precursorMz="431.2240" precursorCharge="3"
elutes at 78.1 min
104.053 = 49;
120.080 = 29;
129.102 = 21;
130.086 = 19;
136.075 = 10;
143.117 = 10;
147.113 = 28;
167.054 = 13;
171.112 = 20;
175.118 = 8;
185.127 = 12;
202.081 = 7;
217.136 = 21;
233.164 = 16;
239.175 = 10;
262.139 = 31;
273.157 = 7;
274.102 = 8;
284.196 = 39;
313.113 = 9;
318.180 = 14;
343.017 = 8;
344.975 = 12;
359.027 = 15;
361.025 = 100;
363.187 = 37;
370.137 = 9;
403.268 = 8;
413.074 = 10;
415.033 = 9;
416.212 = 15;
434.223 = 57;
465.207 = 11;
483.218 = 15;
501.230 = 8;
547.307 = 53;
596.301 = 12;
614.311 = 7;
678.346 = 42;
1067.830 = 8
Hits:
- GGSEGLLMLATDK: 99%
Modified residues: none | Error: +0.9 ppm | Matched intensity: 62% | Backbone bonds with an ion: 8 of 12 | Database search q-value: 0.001 | From protein: L-ascorbate peroxidase (AXG93_4773s1240, A0A176WKK7) | Position in protein: 268-280 | Taxon: Marchantia polymorpha | Neutral mass: 1290.650 Da | Stretches of unproven order: G1-S3, E4-L6
Peak labels:
| m/z | ion |
|---|---|
| 104.053 | M immonium |
| 129.102 | y1-18 |
| 130.086 | y1-17 |
| 143.117 | int. GL-28 |
| 147.113 | y1 |
| 171.112 | int. GL |
| 185.127 | int. LA |
| 202.081 | b3 |
| 262.139 | y2 |
| 274.102 | int. GSE |
| 284.196 | int. GLL |
| 313.113 | b4-18 |
| 363.187 | y3 |
| 370.137 | b5-18 |
| 416.212 | y4-18 |
| 434.223 | y4 |
| 483.218 | b6-18 |
| 501.230 | b6 |
| 547.307 | y5 |
| 596.301 | b7-18 |
| 614.311 | b7 |
| 678.346 | y6 |

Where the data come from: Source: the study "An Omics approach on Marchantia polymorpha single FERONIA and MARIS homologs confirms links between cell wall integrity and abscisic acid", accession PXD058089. The sample under study is from Marchantia polymorpha. Experimental condition: run type: fraction series; material: thallus with rhizoids; pooled conditions: Tak-1, Tak-2, Mpfer-1, Mpmri-1; extract: strong cation exchange fractionation; fraction: SCX fraction 6. The protease here was trypsin. The spectra come from Q Exactive Plus, and fragmentation was by HCD.